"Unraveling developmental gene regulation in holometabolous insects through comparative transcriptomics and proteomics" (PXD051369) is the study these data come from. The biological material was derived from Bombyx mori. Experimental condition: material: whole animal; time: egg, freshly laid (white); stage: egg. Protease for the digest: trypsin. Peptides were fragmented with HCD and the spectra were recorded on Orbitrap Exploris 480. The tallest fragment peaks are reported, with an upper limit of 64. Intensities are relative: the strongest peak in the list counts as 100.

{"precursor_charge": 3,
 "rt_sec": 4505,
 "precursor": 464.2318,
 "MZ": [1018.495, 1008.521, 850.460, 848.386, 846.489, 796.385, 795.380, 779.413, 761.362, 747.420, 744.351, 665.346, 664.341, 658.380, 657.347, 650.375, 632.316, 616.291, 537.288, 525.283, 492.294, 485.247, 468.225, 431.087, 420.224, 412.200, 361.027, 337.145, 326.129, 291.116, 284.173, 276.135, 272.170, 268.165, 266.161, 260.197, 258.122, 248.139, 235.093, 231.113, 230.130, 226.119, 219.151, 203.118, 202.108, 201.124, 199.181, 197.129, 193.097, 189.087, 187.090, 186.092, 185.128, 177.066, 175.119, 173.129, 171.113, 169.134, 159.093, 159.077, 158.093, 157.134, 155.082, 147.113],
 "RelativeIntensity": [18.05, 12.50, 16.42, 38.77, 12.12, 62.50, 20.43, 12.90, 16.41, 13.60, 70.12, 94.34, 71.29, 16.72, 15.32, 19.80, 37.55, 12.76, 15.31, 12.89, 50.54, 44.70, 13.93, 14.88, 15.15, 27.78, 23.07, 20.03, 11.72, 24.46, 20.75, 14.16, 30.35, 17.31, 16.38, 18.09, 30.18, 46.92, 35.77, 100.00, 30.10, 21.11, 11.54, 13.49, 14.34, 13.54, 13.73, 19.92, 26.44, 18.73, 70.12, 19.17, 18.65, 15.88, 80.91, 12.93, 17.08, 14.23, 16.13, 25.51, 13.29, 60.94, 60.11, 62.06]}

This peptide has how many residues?
It has 12 residues.

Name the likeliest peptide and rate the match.
QFPGLSEFSNHK
Certainty: 0.99

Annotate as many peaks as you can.
m/z 147.113: y1
m/z 248.139: a2
m/z 258.122: b2-H2O
m/z 266.161: y2-H2O
m/z 268.165: PGL internal
m/z 276.135: b2
m/z 284.173: y2
m/z 412.200: b4-H2O
m/z 468.225: y4-NH3
m/z 485.247: y4
m/z 525.283: b5-H2O
m/z 632.316: y5
m/z 761.362: y6
m/z 848.386: y7
m/z 1018.495: y9

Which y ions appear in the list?
y1, y2, y4, y5, y6, y7 and y9.

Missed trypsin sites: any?
Count: 0.